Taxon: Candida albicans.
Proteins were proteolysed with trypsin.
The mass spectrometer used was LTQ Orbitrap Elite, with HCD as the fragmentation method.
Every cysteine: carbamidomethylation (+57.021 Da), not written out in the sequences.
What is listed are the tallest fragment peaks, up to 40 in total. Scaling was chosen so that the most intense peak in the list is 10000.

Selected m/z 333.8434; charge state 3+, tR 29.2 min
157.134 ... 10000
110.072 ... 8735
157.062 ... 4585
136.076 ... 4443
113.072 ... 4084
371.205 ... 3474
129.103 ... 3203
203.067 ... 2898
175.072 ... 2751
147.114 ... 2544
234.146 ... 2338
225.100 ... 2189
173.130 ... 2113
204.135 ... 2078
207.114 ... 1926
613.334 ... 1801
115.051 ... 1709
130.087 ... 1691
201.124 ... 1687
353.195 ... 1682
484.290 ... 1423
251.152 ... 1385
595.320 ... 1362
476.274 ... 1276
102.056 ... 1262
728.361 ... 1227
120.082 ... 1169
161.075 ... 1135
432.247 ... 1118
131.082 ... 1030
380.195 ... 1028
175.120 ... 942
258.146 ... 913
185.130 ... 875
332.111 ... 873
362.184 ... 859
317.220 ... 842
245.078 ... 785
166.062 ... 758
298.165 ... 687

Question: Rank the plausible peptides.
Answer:
* AISDEIHSK [high, 99%]

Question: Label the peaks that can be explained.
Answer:
147.114 y1
234.146 y2
371.205 y3
484.290 y4
613.334 y5
728.361 y6
185.130 b2
129.103 y1-H2O
130.087 y1-NH3
353.195 y3-H2O
595.320 y5-H2O
298.165 y5-H2O++
157.134 a2
173.130 internal-IS-CO
175.072 internal-SD-CO
201.124 internal-IS
203.067 internal-SD
225.100 internal-HS
245.078 internal-DE
251.152 internal-IH
332.111 internal-SDE
362.184 internal-EIH-H2O
380.195 internal-EIH
102.056 E immonium
110.072 H immonium

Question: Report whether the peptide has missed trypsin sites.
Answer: It has none.

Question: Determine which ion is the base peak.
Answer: The annotation at m/z 157.134 is a2, which stands for the first 2 residues (AI), charge 1+, minus CO.

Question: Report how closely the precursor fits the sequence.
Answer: Referenced to the computed m/z of 333.8417, the error is +5.1 ppm.